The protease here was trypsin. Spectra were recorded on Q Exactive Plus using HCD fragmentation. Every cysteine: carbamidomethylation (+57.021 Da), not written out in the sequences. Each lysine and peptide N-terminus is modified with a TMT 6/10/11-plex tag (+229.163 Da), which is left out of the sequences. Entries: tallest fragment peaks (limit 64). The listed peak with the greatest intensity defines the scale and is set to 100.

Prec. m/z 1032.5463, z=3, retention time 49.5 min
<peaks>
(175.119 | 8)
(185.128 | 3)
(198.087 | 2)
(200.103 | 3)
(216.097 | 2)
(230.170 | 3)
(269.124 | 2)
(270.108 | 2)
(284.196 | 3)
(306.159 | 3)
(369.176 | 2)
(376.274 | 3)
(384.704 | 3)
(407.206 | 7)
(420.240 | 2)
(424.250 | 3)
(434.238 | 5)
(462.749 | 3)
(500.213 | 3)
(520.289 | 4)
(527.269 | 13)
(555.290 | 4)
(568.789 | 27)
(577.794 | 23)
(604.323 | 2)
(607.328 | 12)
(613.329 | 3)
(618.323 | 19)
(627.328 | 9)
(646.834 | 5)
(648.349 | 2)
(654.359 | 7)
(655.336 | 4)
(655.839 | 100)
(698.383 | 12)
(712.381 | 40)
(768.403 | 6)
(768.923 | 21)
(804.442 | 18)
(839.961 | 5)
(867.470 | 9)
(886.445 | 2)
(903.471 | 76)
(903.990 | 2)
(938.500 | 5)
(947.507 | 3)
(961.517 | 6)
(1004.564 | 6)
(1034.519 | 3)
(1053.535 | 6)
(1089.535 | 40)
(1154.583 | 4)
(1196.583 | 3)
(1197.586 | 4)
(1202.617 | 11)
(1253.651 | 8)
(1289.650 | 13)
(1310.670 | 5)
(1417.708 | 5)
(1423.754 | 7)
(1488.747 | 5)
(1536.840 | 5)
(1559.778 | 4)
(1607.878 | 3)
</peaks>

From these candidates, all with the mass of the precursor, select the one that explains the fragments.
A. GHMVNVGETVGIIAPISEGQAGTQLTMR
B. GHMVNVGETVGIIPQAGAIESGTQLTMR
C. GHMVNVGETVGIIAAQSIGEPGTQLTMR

C, i.e. GHMVNVGETVGIIAAQSIGEPGTQLTMR. The number of matched b and y ions is 29 for A, 26 for B and 37 for C.

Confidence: 0.99
Peak assignments:
b11++: 655.839
y8+: 903.471
b12++: 712.381
y10+: 1089.535
b9-H2O++: 568.789
b9++: 577.794
b13++: 768.923
b10-H2O++: 618.323
b14++: 804.442
y12+: 1289.650
b8++: 527.269
y11+: 1202.617
b6+: 867.470
b10++: 627.328
y1+: 175.119
b10+: 1253.651
y3+: 407.206
b12+: 1423.754
b4+: 654.359
b8+: 1053.535
b5+: 768.403
y14+: 1488.747
b13+: 1536.840
b6++: 434.238
b11+: 1310.670
y13+: 1417.708
b11-H2O++: 646.834
b17-H2O++: 938.500
b15++: 839.961
y15+: 1559.778
y4+: 520.289
b9+: 1154.583
b3+: 555.290
y2+: 306.159
b5++: 384.704
b17++: 947.507
b7++: 462.749
internal IA: 185.128
whole tag: 230.170
b14+: 1607.878
b2+: 424.250
internal GII: 284.196
internal AQ: 200.103
y8-NH3+: 886.445
internal QS-H2O: 198.087
internal QS: 216.097
b16++: 903.990
y5+: 648.349